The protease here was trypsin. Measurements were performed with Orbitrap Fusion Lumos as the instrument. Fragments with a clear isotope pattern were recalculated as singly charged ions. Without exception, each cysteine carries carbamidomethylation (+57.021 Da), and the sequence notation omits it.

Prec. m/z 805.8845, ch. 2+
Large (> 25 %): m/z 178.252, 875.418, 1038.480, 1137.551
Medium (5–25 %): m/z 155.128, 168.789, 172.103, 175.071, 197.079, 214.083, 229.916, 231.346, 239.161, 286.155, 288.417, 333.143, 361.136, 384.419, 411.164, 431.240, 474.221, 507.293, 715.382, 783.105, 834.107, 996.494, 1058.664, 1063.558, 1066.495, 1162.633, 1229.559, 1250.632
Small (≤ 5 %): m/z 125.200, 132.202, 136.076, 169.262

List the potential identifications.
SSGEIVYCGQVFEK(+8), 99%

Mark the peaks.
136.076: imm Y, 155.128: y_1, 175.071: b_2, 214.083: b_3-H2O, 333.143: a_4, 361.136: b_4, 431.240: y_3, 474.221: b_5, 715.382: y_6, 875.418: y_7, 1038.480: y_8, 1137.551: y_9, 1250.632: y_10

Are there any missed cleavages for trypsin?
No missed sites.